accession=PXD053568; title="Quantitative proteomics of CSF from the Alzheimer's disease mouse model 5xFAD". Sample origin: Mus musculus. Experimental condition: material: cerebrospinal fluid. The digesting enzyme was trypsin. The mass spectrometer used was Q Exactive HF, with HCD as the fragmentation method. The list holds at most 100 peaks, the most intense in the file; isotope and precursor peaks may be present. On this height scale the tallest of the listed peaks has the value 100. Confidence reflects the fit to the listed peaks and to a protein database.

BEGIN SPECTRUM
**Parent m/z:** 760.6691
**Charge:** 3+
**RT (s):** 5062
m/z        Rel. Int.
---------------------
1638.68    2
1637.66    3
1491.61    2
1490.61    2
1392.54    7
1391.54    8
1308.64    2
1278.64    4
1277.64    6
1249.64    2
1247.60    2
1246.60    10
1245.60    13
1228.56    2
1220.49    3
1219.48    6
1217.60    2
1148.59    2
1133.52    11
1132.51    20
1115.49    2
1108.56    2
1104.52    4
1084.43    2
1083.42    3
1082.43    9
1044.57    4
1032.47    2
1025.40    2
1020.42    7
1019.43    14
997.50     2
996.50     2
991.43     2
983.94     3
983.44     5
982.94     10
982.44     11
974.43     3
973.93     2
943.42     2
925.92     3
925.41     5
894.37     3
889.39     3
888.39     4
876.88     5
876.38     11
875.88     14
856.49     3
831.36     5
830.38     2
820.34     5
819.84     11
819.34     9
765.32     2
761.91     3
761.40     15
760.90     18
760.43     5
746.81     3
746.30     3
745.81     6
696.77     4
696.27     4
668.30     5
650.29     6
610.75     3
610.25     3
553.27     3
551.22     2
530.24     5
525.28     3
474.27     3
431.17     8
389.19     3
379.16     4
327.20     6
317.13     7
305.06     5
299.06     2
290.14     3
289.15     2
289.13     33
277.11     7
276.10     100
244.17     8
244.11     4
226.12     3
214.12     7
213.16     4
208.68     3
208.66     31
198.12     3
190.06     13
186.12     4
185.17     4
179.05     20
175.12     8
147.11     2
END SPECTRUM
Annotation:
y1: 175.12
y4: 551.22
y5: 650.29
y6: 765.32
y7: 894.37
y8: 1025.40
y9: 1082.43
y10: 1219.48
y10^2: 610.25
y12: 1391.54
y12^2: 696.27
y13: 1490.61
y13^2: 745.81
y14: 1637.66
y14^2: 819.34
y15^2: 875.88
y16^2: 925.41
y17^2: 982.44
b2: 317.13
b3: 431.17
b4: 530.24
y17-NH3^2: 973.93
a1: 190.06
a2: 289.13
internal NVI: 327.20
internal NVIF: 474.27
a2 M+1: 290.14
y10^2 M+1: 610.75
y12^2 M+1: 696.77
y13^2 M+1: 746.30
y13^2 M+2: 746.81
y14^2 M+1: 819.84
y14^2 M+2: 820.34
y15^2 M+1: 876.38
y15^2 M+2: 876.88
y16^2 M+1: 925.92
y17-NH3^2 M+1: 974.43
y17^2 M+1: 982.94
y17^2 M+2: 983.44
y17^2 M+3: 983.94
y9 M+1: 1083.42
y9 M+2: 1084.43
y10 M+1: 1220.49
y12 M+1: 1392.54
y13 M+1: 1491.61
y14 M+1: 1638.68
Possible sequences:
  [+57.0215]-C[+57.0215]VNVIFVGDHGMEDVTC[+57.0215]DR (likely)
Observed mass: 2278.985 Da